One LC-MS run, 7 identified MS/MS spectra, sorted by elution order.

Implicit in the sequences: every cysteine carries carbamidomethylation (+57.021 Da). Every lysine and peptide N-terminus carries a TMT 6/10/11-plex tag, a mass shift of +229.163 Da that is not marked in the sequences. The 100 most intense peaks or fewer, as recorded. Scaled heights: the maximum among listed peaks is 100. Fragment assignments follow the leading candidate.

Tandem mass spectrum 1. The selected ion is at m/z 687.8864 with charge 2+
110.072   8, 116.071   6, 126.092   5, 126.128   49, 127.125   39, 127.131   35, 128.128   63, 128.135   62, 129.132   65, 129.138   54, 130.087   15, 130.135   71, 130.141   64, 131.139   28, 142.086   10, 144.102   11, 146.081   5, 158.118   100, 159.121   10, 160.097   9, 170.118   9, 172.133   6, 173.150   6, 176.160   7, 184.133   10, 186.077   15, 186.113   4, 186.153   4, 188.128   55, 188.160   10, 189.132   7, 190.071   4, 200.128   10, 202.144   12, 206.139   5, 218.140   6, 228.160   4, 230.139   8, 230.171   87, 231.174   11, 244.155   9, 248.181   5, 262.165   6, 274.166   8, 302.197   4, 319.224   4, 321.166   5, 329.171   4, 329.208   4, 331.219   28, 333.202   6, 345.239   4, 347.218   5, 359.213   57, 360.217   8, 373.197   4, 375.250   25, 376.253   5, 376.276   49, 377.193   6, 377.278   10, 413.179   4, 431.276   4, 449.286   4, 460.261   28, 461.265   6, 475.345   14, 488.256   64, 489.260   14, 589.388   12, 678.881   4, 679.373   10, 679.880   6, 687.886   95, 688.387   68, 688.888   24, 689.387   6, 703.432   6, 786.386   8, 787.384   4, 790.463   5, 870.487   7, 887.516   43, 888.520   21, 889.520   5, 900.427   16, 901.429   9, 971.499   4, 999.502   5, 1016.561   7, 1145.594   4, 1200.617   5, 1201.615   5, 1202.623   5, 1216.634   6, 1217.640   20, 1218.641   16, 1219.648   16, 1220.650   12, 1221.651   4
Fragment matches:
376.28: y1 +K
475.35: y2 +V
589.39: y3 +N
703.43: y4 +N
790.46: y5 +S
887.52: y6 +P
1016.56: y7 +E
359.21: b1 +E
488.26: b2 +E
786.39: b5 +PSN
900.43: b6 +N
999.50: b7 +V
870.49: y6-17
331.22: a1
460.26: a2
971.50: a7
678.88: p-18^2
679.37: p-17^2
687.89: p^2
413.18: internal PSNN
230.17: tag ion
126.13: reporter ion
127.13: reporter ion
127.13: reporter ion
128.13: reporter ion
128.14: reporter ion
129.13: reporter ion
129.14: reporter ion
130.14: reporter ion
130.14: reporter ion
131.14: reporter ion
231.17: tag ion+i
360.22: b1+i
377.28: y1+i
461.27: a2+i
489.26: b2+i
679.88: p-17^2+i
688.39: p^2+i
688.89: p^2+2i
689.39: p^2+3i
787.38: b5+i
888.52: y6+i
889.52: y6+2i
901.43: b6+i
Candidate: EEPSNNVK (99%)

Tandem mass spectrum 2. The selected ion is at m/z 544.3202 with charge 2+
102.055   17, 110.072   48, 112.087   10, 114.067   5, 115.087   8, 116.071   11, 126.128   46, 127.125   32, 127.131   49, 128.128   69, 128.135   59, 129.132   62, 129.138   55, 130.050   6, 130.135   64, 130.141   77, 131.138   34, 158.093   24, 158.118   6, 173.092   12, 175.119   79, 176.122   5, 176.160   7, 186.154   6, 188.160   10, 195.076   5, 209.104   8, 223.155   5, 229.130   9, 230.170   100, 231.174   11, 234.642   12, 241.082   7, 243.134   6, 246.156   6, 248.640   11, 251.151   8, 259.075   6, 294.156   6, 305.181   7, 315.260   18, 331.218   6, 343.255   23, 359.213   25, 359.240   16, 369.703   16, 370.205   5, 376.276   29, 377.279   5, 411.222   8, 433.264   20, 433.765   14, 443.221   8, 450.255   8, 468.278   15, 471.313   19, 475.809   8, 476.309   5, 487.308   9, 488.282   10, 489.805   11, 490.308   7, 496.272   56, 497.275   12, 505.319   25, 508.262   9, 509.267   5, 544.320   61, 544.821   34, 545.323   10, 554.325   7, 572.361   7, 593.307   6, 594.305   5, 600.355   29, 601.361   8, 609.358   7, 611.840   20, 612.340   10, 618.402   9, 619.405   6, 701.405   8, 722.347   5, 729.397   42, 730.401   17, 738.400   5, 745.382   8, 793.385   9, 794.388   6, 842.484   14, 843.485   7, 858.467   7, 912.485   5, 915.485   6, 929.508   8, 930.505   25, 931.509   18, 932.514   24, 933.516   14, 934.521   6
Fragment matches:
175.12: y1 +R
246.16: y2 +A
359.24: y3 +L
488.28: y4 +E
745.38: y6 +QE
343.26: b1 +L
471.31: b2 +Q
600.36: b3 +E
729.40: b4 +E
842.48: b5 +L
158.09: y1-17
229.13: y2-17
315.26: a1
572.36: a3
701.41: a4
544.32: p^2
102.06: imm. E
112.09: imm. R-17
230.17: tag ion
126.13: reporter ion
127.13: reporter ion
127.13: reporter ion
128.13: reporter ion
128.14: reporter ion
129.13: reporter ion
129.14: reporter ion
130.14: reporter ion
130.14: reporter ion
131.14: reporter ion
176.12: y1+i
231.17: tag ion+i
544.82: p^2+i
545.32: p^2+2i
601.36: b3+i
730.40: b4+i
843.49: b5+i
Candidate: LQEELAR (95%)

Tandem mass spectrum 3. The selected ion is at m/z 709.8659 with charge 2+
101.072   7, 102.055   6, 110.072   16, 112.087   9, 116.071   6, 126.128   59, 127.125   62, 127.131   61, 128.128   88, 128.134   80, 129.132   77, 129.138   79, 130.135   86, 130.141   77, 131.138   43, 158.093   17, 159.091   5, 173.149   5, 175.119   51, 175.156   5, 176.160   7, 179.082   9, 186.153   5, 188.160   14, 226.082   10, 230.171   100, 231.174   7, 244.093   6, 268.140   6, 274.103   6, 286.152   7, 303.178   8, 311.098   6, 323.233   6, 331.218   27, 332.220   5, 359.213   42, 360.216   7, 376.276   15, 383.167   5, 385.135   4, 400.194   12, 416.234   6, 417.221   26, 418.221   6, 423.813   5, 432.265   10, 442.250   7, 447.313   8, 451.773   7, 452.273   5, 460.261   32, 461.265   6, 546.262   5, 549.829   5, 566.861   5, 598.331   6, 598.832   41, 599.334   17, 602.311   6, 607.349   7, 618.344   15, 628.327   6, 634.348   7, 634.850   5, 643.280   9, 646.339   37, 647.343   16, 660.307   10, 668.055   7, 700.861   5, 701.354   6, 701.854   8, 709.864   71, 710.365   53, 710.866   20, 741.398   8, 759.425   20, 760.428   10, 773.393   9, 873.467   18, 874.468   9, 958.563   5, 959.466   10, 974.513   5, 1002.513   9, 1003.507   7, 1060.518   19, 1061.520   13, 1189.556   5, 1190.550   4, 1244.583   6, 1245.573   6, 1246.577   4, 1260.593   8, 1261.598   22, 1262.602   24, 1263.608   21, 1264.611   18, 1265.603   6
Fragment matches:
175.12: y1 +R
303.18: y2 +Q
417.22: y3 +N
546.26: y4 +E
660.31: y5 +N
773.39: y6 +L
959.47: y7 +W
1060.52: y8 +T
359.21: b1 +E
460.26: b2 +T
646.34: b3 +W
759.43: b4 +L
873.47: b5 +N
1002.51: b6 +E
158.09: y1-17
286.15: y2-17
400.19: y3-17
643.28: y5-17
442.25: b2-18
628.33: b3-18
331.22: a1
432.27: a2
618.34: a3
974.51: a6
700.86: p-18^2
701.35: p-17^2
709.86: p^2
226.08: internal NE-18
244.09: internal NE
101.07: imm. Q
102.06: imm. E
112.09: imm. R-17
159.09: imm. W
230.17: tag ion
126.13: reporter ion
127.13: reporter ion
127.13: reporter ion
128.13: reporter ion
128.13: reporter ion
129.13: reporter ion
129.14: reporter ion
130.14: reporter ion
130.14: reporter ion
131.14: reporter ion
231.17: tag ion+i
332.22: a1+i
360.22: b1+i
418.22: y3+i
461.27: b2+i
647.34: b3+i
701.85: p-17^2+i
710.37: p^2+i
710.87: p^2+2i
760.43: b4+i
874.47: b5+i
1003.51: b6+i
1061.52: y8+i
Candidate: ETWLNENQR (99%)

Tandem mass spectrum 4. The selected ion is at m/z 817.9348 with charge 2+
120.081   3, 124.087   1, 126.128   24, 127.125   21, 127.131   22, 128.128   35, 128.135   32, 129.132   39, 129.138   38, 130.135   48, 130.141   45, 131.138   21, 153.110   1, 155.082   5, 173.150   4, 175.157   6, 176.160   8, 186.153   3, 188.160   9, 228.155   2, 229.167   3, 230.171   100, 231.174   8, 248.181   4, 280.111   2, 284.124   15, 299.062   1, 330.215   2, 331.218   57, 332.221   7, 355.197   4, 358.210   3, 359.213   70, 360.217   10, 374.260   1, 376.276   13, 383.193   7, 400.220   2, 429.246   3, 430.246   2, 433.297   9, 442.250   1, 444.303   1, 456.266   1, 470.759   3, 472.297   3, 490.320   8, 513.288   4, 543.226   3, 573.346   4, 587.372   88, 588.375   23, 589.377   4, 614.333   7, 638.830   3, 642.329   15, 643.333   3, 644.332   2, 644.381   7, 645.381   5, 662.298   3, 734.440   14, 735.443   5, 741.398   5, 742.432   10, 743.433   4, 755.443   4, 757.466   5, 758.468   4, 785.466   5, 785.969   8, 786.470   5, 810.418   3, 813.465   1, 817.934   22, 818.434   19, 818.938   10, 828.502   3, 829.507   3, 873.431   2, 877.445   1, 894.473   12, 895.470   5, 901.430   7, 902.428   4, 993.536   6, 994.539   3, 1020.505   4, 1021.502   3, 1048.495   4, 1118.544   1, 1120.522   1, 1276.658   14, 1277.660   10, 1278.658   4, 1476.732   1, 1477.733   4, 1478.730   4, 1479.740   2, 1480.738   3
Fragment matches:
376.28: y1 +K
433.30: y2 +G
490.32: y3 +G
587.37: y4 +P
734.44: y5 +F
894.47: y6 +C
993.54: y7 +V
1276.66: y10 +PGE
638.83: y10^2
359.21: b1 +E
456.27: b2 +P
513.29: b3 +G
642.33: b4 +E
741.40: b5 +V
901.43: b6 +C
1048.50: b7 +F
877.45: y6-17
331.22: a1
614.33: a4
873.43: a6
1020.51: a7
817.93: p^2
155.08: internal PG
284.12: internal PGE
383.19: internal PGEV
543.23: internal PGEVC
120.08: imm. F
230.17: tag ion
126.13: reporter ion
127.13: reporter ion
127.13: reporter ion
128.13: reporter ion
128.14: reporter ion
129.13: reporter ion
129.14: reporter ion
130.14: reporter ion
130.14: reporter ion
131.14: reporter ion
231.17: tag ion+i
332.22: a1+i
360.22: b1+i
588.38: y4+i
589.38: y4+2i
643.33: b4+i
644.33: b4+2i
735.44: y5+i
818.43: p^2+i
818.94: p^2+2i
895.47: y6+i
902.43: b6+i
994.54: y7+i
1021.50: a7+i
1277.66: y10+i
1278.66: y10+2i
Candidate: EPGEVCFPGGK (99%)

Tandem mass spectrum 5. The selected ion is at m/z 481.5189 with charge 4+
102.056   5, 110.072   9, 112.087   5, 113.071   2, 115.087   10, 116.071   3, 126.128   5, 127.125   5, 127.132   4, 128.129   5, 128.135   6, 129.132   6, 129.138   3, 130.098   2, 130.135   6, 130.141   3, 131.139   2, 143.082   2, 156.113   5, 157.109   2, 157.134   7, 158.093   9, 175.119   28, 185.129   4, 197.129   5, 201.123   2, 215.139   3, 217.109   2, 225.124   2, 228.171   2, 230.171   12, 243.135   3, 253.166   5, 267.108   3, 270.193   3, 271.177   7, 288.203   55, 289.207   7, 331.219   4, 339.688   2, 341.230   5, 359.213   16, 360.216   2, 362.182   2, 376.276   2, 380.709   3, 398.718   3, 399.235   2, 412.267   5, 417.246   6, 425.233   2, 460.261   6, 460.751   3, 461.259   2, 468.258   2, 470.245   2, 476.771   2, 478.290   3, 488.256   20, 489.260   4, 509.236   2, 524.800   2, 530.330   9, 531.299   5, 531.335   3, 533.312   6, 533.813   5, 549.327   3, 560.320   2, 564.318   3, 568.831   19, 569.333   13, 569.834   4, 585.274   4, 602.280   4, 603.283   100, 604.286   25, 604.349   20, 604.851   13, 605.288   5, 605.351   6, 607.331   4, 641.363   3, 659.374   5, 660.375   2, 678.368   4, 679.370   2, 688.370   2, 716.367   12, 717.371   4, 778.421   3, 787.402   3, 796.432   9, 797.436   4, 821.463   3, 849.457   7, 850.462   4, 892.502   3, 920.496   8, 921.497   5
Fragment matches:
175.12: y1 +R
288.20: y2 +L
417.25: y3 +E
530.33: y4 +I
659.37: y5 +E
796.43: y6 +H
398.72: y6^2
476.77: y7^2 +R
533.31: y8^2 +L
568.83: y9^2 +A
604.35: y10^2 +A
359.21: b1 +E
488.26: b2 +E
603.28: b3 +D
716.37: b4 +L
787.40: b5 +A
564.32: b8^2 +ALR
157.11: y1-18
158.09: y1-17
270.19: y2-18
271.18: y2-17
399.24: y3-18
641.36: y5-18
778.42: y6-18
468.26: y7-17^2
524.80: y8-17^2
560.32: y9-17^2
470.25: b2-18
585.27: b3-18
331.22: a1
460.26: a2
688.37: a4
115.09: internal AA-28
143.08: internal AA
157.13: internal LA-28
185.13: internal LA
215.14: internal EI-28
225.12: internal EI-18
243.14: internal EI
267.11: internal HE
341.23: internal ALR
412.27: internal AALR
478.29: internal ALRH
509.24: internal HEIE
102.06: imm. E
110.07: imm. H
112.09: imm. R-17
230.17: tag ion
126.13: reporter ion
127.13: reporter ion
127.13: reporter ion
128.13: reporter ion
128.14: reporter ion
129.13: reporter ion
129.14: reporter ion
130.14: reporter ion
130.14: reporter ion
131.14: reporter ion
289.21: y2+i
360.22: b1+i
489.26: b2+i
531.34: y4+i
533.81: y8^2+i
569.33: y9^2+i
569.83: y9^2+2i
604.29: b3+i
604.85: y10^2+i
605.29: b3+2i
605.35: y10^2+2i
660.38: y5+i
717.37: b4+i
797.44: y6+i
Candidate: EEDLAALRHEIELR (99%)

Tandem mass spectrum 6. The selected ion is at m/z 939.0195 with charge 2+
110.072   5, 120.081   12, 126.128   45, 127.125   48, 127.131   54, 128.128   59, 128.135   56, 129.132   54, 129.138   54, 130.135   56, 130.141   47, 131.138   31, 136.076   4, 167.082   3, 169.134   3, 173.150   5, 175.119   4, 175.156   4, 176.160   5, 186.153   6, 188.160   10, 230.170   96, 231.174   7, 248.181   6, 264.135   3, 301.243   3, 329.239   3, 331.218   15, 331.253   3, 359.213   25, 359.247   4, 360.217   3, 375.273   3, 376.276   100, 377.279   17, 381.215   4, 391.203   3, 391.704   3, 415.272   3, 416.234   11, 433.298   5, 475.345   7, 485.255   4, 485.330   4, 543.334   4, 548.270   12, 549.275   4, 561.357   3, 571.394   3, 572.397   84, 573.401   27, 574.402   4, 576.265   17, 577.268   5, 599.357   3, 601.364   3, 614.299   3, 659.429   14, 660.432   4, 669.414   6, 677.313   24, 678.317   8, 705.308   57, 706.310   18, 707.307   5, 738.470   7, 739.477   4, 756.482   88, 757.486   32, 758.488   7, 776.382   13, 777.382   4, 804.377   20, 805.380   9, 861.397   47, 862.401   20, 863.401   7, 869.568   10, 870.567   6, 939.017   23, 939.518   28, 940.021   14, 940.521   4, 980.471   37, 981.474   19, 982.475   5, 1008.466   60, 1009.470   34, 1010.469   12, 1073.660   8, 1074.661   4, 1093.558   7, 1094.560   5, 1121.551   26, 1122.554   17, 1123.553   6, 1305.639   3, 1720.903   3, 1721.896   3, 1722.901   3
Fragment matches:
376.28: y1 +K
475.35: y2 +V
572.40: y3 +P
659.43: y4 +S
756.48: y5 +P
869.57: y6 +I
1073.66: y8 +GF
359.21: b1 +E
416.23: b2 +G
576.27: b3 +C
705.31: b4 +E
804.38: b5 +V
861.40: b6 +G
1008.47: b7 +F
1121.55: b8 +I
1305.64: b10 +PS
359.25: y1-17
738.47: y5-18
331.22: a1
548.27: a3
677.31: a4
776.38: a5
980.47: a7
1093.56: a8
939.02: p^2
381.22: internal PSPV
120.08: imm. F
230.17: tag ion
126.13: reporter ion
127.13: reporter ion
127.13: reporter ion
128.13: reporter ion
128.14: reporter ion
129.13: reporter ion
129.14: reporter ion
130.14: reporter ion
130.14: reporter ion
131.14: reporter ion
231.17: tag ion+i
360.22: b1+i
377.28: y1+i
549.28: a3+i
573.40: y3+i
574.40: y3+2i
577.27: b3+i
660.43: y4+i
678.32: a4+i
706.31: b4+i
739.48: y5-18+i
757.49: y5+i
758.49: y5+2i
777.38: a5+i
805.38: b5+i
862.40: b6+i
863.40: b6+2i
870.57: y6+i
939.52: p^2+i
940.02: p^2+2i
940.52: p^2+3i
981.47: a7+i
982.48: a7+2i
1009.47: b7+i
1010.47: b7+2i
1074.66: y8+i
1094.56: a8+i
1122.55: b8+i
1123.55: b8+2i
Candidate: EGCEVGFIPSPVK (99%)

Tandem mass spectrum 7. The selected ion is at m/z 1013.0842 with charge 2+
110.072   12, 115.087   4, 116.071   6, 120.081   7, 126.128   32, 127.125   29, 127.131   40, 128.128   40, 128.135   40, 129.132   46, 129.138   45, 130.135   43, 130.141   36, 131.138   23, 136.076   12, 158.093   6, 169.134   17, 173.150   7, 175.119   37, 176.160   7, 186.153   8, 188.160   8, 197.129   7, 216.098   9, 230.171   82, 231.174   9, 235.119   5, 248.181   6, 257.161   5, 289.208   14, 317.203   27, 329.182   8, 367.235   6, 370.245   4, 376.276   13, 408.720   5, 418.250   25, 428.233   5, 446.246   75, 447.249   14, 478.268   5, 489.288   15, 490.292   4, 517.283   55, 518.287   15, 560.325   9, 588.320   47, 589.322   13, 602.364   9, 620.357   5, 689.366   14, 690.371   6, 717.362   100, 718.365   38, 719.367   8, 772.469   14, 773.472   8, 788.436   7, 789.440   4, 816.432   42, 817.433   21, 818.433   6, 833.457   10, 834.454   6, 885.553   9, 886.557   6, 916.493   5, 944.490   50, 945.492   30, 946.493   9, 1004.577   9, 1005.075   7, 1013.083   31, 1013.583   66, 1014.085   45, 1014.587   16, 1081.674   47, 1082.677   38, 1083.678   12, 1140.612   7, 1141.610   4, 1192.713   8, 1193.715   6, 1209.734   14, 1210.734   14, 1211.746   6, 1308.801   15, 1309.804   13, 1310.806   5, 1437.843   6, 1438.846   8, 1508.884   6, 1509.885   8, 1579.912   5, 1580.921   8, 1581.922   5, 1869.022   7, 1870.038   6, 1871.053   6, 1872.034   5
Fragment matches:
175.12: y1 +R
602.36: y5
772.47: y7 +GI
885.55: y8 +I
1081.67: y10 +PV
1209.73: y11 +Q
1308.80: y12 +V
1437.84: y13 +E
1508.88: y14 +A
1579.91: y15 +A
317.20: b1 +S
446.25: b2 +E
517.28: b3 +A
588.32: b4 +A
717.36: b5 +E
816.43: b6 +V
944.49: b7 +Q
1140.61: b9 +PV
158.09: y1-17
257.16: y2-17
370.25: y3-17
1192.71: y11-17
428.23: b2-18
289.21: a1
418.25: a2
489.29: a3
560.33: a4
689.37: a5
788.44: a6
916.49: a7
1004.58: p-17^2
1013.08: p^2
169.13: internal PV-28
197.13: internal PV
216.10: internal SQ
329.18: internal ISQ
367.24: internal PVIG
230.17: tag ion
126.13: reporter ion
127.13: reporter ion
127.13: reporter ion
128.13: reporter ion
128.14: reporter ion
129.13: reporter ion
129.14: reporter ion
130.14: reporter ion
130.14: reporter ion
131.14: reporter ion
231.17: tag ion+i
447.25: b2+i
490.29: a3+i
518.29: b3+i
589.32: b4+i
690.37: a5+i
718.37: b5+i
719.37: b5+2i
773.47: y7+i
789.44: a6+i
817.43: b6+i
818.43: b6+2i
886.56: y8+i
945.49: b7+i
946.49: b7+2i
1005.08: p-17^2+i
1013.58: p^2+i
1014.09: p^2+2i
1014.59: p^2+3i
1082.68: y10+i
1083.68: y10+2i
1141.61: b9+i
1193.72: y11-17+i
1210.73: y11+i
1211.75: y11+2i
1309.80: y12+i
1310.81: y12+2i
1438.85: y13+i
1509.89: y14+i
1580.92: y15+i
1581.92: y15+2i
Candidate: SEAAEVQPVIGISQLVR (99%)

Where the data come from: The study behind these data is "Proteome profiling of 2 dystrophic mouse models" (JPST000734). The origin of the sample is Mus musculus. Sample details: strain: C57BL/6 background; material: tibialis anterior muscle; health: mixed: healthy and Duchenne muscular dystrophy models; time: 16 weeks of age; multiplexed genotypes: wild type, mdx, mdx52 (3 mice each); fraction: IEF fraction 47. The protease here was trypsin. Measured on Q Exactive (HCD).